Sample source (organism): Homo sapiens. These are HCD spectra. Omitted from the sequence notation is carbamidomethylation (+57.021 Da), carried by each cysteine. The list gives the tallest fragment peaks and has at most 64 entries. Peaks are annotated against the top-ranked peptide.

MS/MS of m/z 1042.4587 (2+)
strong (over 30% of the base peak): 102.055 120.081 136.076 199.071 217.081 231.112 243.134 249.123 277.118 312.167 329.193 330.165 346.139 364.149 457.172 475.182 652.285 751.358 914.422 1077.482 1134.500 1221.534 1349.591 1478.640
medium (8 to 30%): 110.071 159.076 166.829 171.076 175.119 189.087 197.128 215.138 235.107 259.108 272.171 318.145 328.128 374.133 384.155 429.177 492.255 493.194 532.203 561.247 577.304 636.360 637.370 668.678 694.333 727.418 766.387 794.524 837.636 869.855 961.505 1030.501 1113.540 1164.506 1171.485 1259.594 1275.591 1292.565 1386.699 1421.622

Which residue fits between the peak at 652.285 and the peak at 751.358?
Taking the difference yields 99.073, in agreement with valine (V), residue mass 99.068.

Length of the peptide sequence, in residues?
Length: 17 residues.

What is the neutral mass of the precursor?
It comes to 2082.903 Da, via (m/z − 1.00728) × 2.

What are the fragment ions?
y3 329.193; y4 492.255; y5 652.285; y6 751.358; y7 914.422; y8 1077.482; y9 1134.500; y10 1221.534; y11 1349.591; y12 1478.640; b2 277.118; b3 364.149; b4 493.194; y3-17 312.167; b2-18 259.108; b3-18 346.139; b4-18 475.182; a1 102.055; a2 249.123; internal SE-28 189.087; internal SE-18 199.071; internal EL-28 215.138; internal SE 217.081; internal FS 235.107; internal EL 243.134; internal SEL 330.165; internal GYY 384.155; immonium F 120.081; immonium Y 136.076

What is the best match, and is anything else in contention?
EFSELEQSGYYVCYPRG
Assignment confidence: confident